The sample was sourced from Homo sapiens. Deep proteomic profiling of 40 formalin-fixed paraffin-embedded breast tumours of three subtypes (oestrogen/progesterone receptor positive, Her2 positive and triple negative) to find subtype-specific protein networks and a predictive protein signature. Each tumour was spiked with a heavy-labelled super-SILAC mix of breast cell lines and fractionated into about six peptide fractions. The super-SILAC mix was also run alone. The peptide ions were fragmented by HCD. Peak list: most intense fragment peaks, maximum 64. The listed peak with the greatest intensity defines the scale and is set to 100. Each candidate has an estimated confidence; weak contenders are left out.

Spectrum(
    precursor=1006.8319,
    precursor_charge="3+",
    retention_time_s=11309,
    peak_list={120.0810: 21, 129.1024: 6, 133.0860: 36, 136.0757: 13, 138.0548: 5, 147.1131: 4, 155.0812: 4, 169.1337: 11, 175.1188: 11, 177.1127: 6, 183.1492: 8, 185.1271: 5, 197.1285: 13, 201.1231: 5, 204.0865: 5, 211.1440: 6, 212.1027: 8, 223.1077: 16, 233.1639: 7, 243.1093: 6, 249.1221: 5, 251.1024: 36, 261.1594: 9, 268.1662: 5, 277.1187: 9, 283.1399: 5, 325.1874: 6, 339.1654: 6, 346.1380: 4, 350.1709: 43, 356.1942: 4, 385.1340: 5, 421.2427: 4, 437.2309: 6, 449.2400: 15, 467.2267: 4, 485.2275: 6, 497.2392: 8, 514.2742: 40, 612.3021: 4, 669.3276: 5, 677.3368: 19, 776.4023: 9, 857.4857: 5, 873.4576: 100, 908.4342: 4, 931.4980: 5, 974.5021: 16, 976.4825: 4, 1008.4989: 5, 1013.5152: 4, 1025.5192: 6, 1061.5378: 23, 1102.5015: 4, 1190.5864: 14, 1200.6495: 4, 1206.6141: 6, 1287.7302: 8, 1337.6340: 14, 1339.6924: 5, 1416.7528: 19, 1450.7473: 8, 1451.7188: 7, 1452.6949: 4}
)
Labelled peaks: y1+ +R 175.12 | y5+ 514.27 | y6+ +Y 677.34 | y6++ 339.17 | y7+ +V 776.40 | y8+ +P 873.46 | y8++ 437.23 | y9+ +T 974.50 | y10+ +S 1061.54 | y11+ +E 1190.59 | y12+ +F 1337.63 | y13+ +L 1450.75 | b2+ +SY 251.10 | b3+ +V 350.17 | b4+ +V 449.24 | b5+ +Y 612.30 | b6+ +G 669.33 | y5-NH3+ 497.24 | y5-NH3++ 249.12 | a2+ 223.11 | a4+ 421.24 | GP internal 155.08 | PV-CO internal 169.13 | PL-CO internal 183.15 | PV internal 197.13 | PL internal 211.14 | PN internal 212.10 | LF-CO internal 233.16 | NGA internal 243.11 | LF internal 261.16 | GPL internal 268.17 | FE internal 277.12 | PNA internal 283.14 | imm. F 120.08 | imm. Y 136.08
Possible identities:
- SYVVYGPLC(+57.02)NGATSVLFESTPVYPNAGR: 0.99
Mods: carbamidomethylation on C9
Chemical formula: C136H204N34O42S
Theoretical neutral mass: 3017.4593 Da
Protein match: Acetyl-coenzyme A synthetase 2-like, mitochondrial (ACSS1, Q9NUB1)
Protein positions: 344-371
Observed mass: 3017.474 Da
Order not shown by the fragments: S1-Y2, P7-V15, P24-G27